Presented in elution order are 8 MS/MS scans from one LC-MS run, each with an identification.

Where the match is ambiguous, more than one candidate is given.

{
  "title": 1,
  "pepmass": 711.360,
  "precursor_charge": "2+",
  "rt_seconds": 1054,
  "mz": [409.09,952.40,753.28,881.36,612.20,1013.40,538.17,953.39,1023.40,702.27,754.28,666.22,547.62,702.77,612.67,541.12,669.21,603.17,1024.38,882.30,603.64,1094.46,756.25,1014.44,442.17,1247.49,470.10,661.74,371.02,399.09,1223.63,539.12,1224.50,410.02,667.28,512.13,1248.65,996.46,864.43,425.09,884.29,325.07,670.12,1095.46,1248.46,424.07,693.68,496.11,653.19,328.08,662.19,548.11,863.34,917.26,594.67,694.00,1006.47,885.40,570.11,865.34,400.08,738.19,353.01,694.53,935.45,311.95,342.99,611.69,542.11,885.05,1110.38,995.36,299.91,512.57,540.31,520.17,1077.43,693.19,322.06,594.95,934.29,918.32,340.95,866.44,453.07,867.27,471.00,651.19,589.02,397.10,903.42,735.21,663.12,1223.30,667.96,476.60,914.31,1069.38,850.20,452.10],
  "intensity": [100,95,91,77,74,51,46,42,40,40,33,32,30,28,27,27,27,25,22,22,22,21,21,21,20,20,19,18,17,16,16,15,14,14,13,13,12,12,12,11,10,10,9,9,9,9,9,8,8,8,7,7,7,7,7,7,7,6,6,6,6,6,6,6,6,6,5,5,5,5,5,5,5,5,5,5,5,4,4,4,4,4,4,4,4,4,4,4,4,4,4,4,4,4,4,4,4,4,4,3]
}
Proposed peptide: VVEAAAQSQEPHR
Match probability: 99%
Not ruled out: -
Peak labels: y2 = 311.95, y3 = 409.09, y4 = 538.17, y5 = 666.22, y6 = 753.28, y7 = 881.36, y8 = 952.40, y8^2 = 476.60, y9 = 1023.40, y9^2 = 512.13, y10 = 1094.46, y10^2 = 547.62, y11 = 1223.63, y11^2 = 612.20, y12^2 = 661.74, b3 = 328.08, b4 = 399.09, b5 = 470.10, b6 = 541.12, b7 = 669.21, b8 = 756.25, b9 = 884.29, b10 = 1013.40, b11 = 1110.38, b12 = 1247.49, y4-H2O = 520.17, y6-H2O = 735.21, y7-H2O = 863.34, y8-H2O = 934.29, y9-NH3 = 1006.47, y10-NH3 = 1077.43, b5-H2O = 452.10, b7-H2O = 651.19, b8-H2O = 738.19, b10-H2O = 995.36, b10-NH3 = 996.46, a5 = 442.17, precursor-H2O^2 = 702.27, b4 isotope = 400.08, y3 isotope = 410.02, b5 isotope = 471.00, y4 isotope = 539.12, b6 isotope = 542.11, y5 isotope = 667.28, b7 isotope = 670.12, y6 isotope = 754.28, y7 isotope = 882.30, y8 isotope = 953.39, b10 isotope = 1014.44, y9 isotope = 1024.38, y10 isotope = 1095.46, y11 isotope = 1224.50, b12 isotope = 1248.46

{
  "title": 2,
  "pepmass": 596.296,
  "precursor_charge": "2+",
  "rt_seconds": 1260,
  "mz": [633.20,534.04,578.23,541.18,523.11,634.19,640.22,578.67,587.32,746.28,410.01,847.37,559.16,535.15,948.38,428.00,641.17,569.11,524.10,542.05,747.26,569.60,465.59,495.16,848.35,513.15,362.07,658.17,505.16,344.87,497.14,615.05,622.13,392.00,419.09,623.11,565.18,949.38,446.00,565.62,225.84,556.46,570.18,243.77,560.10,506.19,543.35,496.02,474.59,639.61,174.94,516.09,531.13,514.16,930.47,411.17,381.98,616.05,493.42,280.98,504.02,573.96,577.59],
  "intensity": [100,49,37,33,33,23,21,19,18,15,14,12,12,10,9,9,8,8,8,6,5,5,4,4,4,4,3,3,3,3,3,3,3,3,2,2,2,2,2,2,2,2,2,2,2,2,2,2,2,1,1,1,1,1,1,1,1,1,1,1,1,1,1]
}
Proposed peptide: ENTTIVDGSGAK
Match probability: 99%
Not ruled out: -
Peak labels: y4 = 362.07, y5 = 419.09, y6 = 534.04, y7 = 633.20, y8 = 746.28, y9 = 847.37, y10 = 948.38, b4 = 446.00, b5 = 559.16, b6 = 658.17, b2-H2O = 225.84, b4-H2O = 428.00, b5-H2O = 541.18, b6-H2O = 640.22, precursor-H2O^2 = 587.32, y6 isotope = 535.15, b5 isotope = 560.10, y7 isotope = 634.19, y8 isotope = 747.26, y9 isotope = 848.35, y10 isotope = 949.38

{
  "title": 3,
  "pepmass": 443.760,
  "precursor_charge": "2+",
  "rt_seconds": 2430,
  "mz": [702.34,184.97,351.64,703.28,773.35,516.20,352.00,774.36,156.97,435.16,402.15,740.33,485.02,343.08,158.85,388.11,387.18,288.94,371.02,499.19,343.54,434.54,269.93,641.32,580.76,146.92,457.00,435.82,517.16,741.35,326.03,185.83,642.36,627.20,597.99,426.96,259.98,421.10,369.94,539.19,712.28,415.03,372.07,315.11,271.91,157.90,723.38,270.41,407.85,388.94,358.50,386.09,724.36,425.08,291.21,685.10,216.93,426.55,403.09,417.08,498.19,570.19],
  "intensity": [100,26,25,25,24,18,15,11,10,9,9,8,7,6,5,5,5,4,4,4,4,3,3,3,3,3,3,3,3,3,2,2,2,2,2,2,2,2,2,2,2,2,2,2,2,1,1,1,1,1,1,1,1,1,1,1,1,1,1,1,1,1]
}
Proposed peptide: IAWQQLK
Match probability: 99%
Not ruled out: -
Peak labels: y1 = 146.92, y3 = 388.11, y4 = 516.20, y5 = 702.34, y5^2 = 351.64, y6 = 773.35, y6^2 = 387.18, b2 = 184.97, b5 = 627.20, b6 = 740.33, a2 = 156.97, a3 = 343.08, y3 isotope = 388.94, y4 isotope = 517.16, y5 isotope = 703.28, b6 isotope = 741.35, y6 isotope = 774.36

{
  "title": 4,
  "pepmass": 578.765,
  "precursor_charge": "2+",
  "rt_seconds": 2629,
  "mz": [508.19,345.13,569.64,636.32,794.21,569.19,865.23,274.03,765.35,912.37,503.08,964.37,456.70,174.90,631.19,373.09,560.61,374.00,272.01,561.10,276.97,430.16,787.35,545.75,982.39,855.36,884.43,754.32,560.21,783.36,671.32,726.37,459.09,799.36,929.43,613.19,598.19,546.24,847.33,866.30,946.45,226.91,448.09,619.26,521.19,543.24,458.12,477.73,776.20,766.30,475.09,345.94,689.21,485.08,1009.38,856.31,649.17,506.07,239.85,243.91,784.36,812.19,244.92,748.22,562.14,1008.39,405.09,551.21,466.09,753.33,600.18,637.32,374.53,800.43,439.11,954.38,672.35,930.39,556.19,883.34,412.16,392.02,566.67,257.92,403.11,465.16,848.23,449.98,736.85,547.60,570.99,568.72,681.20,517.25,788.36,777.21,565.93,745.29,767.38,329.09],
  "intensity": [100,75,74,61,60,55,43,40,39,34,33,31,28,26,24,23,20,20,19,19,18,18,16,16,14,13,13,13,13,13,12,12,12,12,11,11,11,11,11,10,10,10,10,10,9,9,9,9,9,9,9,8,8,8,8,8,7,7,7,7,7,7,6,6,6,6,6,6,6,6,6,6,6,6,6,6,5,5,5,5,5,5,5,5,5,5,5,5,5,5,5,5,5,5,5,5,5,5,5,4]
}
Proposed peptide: EDFEQYAVR
Match probability: 99%
Not ruled out: -
Peak labels: y1 = 174.90, y2 = 274.03, y3 = 345.13, y4 = 508.19, y5 = 636.32, y6 = 765.35, y7 = 912.37, y7^2 = 456.70, b3 = 392.02, b4 = 521.19, b5 = 649.17, b6 = 812.19, b7 = 883.34, b8 = 982.39, y5-NH3 = 619.26, y8-H2O = 1009.38, b2-H2O = 226.91, b4-H2O = 503.08, b5-H2O = 631.19, b6-H2O = 794.21, b7-H2O = 865.23, b8-H2O = 964.37, a8 = 954.38, precursor-H2O^2 = 569.64, y5 isotope = 637.32, y6 isotope = 766.30, b7-H2O isotope = 866.30

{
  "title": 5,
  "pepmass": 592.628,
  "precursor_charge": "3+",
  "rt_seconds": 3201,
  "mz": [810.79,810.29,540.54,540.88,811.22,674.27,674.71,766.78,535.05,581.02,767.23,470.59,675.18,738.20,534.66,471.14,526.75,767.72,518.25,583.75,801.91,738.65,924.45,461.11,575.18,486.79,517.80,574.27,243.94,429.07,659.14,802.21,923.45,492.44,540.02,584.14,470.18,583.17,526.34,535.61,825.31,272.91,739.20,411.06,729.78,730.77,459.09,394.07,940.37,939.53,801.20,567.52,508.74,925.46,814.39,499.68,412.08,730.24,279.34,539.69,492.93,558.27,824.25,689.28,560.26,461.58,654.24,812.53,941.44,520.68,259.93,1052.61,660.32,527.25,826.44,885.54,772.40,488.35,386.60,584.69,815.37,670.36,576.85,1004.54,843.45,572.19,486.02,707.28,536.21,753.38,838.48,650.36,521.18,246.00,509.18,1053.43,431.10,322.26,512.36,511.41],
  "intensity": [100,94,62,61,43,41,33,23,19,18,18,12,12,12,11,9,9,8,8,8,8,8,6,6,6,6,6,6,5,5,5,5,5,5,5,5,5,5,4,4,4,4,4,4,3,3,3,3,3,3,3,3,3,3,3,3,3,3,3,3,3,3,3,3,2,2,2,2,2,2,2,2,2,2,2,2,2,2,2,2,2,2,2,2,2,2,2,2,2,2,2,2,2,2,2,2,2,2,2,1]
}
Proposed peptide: GVSGQYDEPALTVHFR
Match probability: 99%
Not ruled out: -
Peak labels: y4 = 558.27, y8^2 = 470.59, y11^2 = 674.27, y12^2 = 738.20, y13^2 = 766.78, y14^2 = 810.79, y14^3 = 540.88, b5 = 429.07, y10-H2O^2 = 583.75, y9-NH3^2 or y9-H2O^2 = 526.75

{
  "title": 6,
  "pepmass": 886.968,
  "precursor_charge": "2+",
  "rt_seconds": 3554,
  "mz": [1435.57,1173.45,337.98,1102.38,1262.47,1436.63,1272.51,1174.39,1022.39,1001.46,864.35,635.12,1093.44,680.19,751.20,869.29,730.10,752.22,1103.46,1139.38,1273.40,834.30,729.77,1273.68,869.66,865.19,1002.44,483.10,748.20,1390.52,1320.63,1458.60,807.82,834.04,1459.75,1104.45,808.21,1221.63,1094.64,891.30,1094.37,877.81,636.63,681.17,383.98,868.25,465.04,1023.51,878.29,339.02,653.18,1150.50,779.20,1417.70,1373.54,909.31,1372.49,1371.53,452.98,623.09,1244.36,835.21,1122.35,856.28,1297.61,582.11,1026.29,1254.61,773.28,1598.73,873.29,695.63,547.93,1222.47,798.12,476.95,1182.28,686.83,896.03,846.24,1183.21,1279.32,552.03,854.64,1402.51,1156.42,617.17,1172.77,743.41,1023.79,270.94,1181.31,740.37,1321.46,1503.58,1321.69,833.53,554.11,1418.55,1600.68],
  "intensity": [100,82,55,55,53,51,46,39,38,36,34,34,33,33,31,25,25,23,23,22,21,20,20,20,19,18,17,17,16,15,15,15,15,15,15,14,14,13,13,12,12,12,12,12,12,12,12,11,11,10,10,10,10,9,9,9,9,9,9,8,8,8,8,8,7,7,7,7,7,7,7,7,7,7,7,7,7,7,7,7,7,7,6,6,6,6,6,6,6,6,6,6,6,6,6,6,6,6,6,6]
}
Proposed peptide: SAGVSVVATHLAGAVDYR
Match probability: 99%
Not ruled out: -
Peak labels: y2 = 337.98, y3 = 452.98, y4 = 552.03, y5 = 623.09, y6 = 680.19, y7 = 751.20, y8 = 864.35, y9 = 1001.46, y10 = 1102.38, y11 = 1173.45, y12 = 1272.51, y12^2 = 636.63, y13 = 1371.53, y14 = 1458.60, y14^2 = 729.77, y15^2 = 779.20, y16^2 = 807.82, b10 = 909.31, b11 = 1022.39, b12 = 1093.44, b13 = 1150.50, b14 = 1221.63, b15 = 1320.63, b16 = 1435.57, b17 = 1598.73, y8-H2O = 846.24, y11-NH3 = 1156.42, y12-H2O = 1254.61, b5-H2O = 383.98, b6-H2O = 483.10, b7-H2O = 582.11, b8-H2O = 653.18, b10-H2O = 891.30, precursor-H2O^2 = 877.81, y6 isotope = 681.17, y8 isotope = 865.19, y9 isotope = 1002.44, b11 isotope = 1023.51, b12 isotope = 1094.37, y10 isotope = 1103.46, y11 isotope = 1174.39, b14 isotope = 1222.47, y12 isotope = 1273.40, b15 isotope = 1321.46, y13 isotope = 1372.49, b16 isotope = 1436.63, y14 isotope = 1459.75

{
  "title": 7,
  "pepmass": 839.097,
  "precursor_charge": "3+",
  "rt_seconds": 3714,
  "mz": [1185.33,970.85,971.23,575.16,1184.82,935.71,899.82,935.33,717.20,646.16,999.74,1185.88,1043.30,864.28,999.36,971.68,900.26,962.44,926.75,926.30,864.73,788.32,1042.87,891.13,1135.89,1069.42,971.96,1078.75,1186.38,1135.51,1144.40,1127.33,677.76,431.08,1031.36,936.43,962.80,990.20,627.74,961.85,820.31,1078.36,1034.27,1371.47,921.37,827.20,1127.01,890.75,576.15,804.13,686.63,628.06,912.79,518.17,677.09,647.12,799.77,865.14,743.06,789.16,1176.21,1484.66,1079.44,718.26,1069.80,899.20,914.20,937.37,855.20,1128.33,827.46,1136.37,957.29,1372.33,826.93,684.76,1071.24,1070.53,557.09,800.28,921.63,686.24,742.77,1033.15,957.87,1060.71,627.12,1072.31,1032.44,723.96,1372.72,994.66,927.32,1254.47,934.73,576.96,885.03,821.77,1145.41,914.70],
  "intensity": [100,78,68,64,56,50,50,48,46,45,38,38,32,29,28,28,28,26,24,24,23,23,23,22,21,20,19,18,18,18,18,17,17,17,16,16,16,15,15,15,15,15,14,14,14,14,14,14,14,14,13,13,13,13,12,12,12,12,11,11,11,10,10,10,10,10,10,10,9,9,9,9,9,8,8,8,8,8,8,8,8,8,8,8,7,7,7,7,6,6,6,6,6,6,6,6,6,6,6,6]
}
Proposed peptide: TDVVLVGHSYGGSVINEAAAGSANVK
Match probability: 99%
Not ruled out: -
Peak labels: y4 = 431.08, y5 = 518.17, y6 = 575.16, y7 = 646.16, y8 = 717.20, y9 = 788.32, y11 = 1031.36, y12 = 1144.40, y21^2 = 994.66, b6 = 627.12, b14 = 1371.47, b14^2 = 686.24, b15 = 1484.66, b15^2 = 743.06, b16^2 = 799.77, b17^2 = 864.28, b18^2 = 899.82, b19^2 = 935.71, b20^2 = 970.85, b21^2 = 999.74, b22^2 = 1043.30, b23^2 = 1078.36, b24^2 = 1135.89, b25^2 = 1184.82, b13-H2O = 1254.47, b20-H2O^2 = 961.85, b23-H2O^2 = 1069.42, y6 isotope = 576.15, y7 isotope = 647.12, y8 isotope = 718.26, y9 isotope = 789.16, y11 isotope = 1032.44, y12 isotope = 1145.41, b14 isotope = 1372.33

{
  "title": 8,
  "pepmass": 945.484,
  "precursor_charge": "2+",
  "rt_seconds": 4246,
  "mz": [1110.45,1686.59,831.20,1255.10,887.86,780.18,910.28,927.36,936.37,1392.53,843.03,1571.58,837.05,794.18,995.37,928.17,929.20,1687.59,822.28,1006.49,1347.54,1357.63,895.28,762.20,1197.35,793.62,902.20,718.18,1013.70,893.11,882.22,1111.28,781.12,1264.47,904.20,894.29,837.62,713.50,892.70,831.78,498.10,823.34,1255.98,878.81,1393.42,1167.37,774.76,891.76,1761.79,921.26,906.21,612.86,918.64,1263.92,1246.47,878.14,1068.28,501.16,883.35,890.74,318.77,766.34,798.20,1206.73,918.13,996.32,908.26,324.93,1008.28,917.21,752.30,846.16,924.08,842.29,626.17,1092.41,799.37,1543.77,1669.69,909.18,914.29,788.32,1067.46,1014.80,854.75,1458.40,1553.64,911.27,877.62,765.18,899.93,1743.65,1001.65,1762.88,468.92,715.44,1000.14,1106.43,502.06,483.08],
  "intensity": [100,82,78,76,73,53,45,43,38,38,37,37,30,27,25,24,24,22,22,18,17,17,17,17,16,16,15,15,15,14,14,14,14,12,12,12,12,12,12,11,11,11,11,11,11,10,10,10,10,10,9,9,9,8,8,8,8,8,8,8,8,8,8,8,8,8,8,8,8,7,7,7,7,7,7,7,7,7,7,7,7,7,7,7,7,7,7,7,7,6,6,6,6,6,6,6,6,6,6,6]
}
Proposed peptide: DIIRPSSLLDSC[Carbamidomethyl]TIDGK
Match probability: 99%
Not ruled out: -
Peak labels: y7 = 780.18, y8 = 895.28, y9 = 1008.28, y13 = 1392.53, y14^2 = 774.76, y15^2 = 831.20, y16^2 = 887.86, b4 = 498.10, b8 = 882.22, b9 = 995.37, b10 = 1110.45, b11 = 1197.35, b12 = 1357.63, b13 = 1458.40, b14 = 1571.58, b15 = 1686.59, b16 = 1743.65, y7-H2O = 762.20, y8-NH3 = 878.14, b7-NH3 = 752.30, b10-H2O = 1092.41, b14-H2O = 1553.64, b15-NH3 = 1669.69, precursor-H2O^2 = 936.37, y7 isotope = 781.12, b8 isotope = 883.35, b9 isotope = 996.32, b10 isotope = 1111.28, y13 isotope = 1393.42, b15 isotope = 1687.59

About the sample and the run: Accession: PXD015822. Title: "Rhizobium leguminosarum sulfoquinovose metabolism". In terms of species, the sample is from Rhizobium cf. leguminosarum. The study examines how Rhizobium leguminosarum metabolises sulfoquinovose by comparing whole-cell proteomes of cultures grown with and without sulfoquinovose. Five biological replicates per growth condition were analysed by label-free quantification. Sample conditions: material: whole cell lysate; treatment: sulfoquinovose. Enzymatic digestion was performed using trypsin. Spectra were acquired by CID fragmentation; the instrument was LTQ Orbitrap Elite. The fragment scans are low resolution (about ±0.5 m/z).